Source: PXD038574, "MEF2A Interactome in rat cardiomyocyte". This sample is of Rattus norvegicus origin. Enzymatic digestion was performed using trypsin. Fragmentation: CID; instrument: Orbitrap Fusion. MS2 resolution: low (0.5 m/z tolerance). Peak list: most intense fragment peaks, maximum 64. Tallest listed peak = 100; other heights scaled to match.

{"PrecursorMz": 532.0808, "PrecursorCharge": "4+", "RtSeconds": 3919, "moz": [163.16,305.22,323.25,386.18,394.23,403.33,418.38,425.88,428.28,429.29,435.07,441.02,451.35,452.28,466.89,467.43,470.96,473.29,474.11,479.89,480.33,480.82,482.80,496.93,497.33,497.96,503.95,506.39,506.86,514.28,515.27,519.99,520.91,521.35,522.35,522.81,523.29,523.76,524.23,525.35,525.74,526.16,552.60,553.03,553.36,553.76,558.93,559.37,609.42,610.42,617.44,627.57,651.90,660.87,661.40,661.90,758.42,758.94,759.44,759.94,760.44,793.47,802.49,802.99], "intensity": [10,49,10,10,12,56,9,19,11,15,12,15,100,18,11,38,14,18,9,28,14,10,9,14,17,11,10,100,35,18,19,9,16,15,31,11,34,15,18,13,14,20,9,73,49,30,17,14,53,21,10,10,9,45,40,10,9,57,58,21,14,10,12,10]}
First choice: [+304.2054]-K[+304.2054]LPQSASPVSAK[+304.2054]
Reliability: confident
Formula: C74[13C]21H165N24[15N]3O26; Calculated monoisotopic mass: 2124.3035 Da; Precursor error: -4.4 ppm; Matched intensity: 33%; Cleavages seen: 7 of 11; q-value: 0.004; Protein's organism: Rattus norvegicus; Measured neutral mass: 2124.294 Da; Stretches of unproven order: K1-L2, P3-Q4, S5-A6, P8-V9
Interpreted peaks:
305.22 → y3 2+
403.33 → y5 2+
425.88 → b2 2+
451.35 → y1
452.28 → y1 isotope
522.35 → y2
526.16 → y8 2+
609.42 → y3
610.42 → y3 isotope
617.44 → b6 2+
660.87 → b7 2+
759.44 → b9 2+
802.49 → b10 2+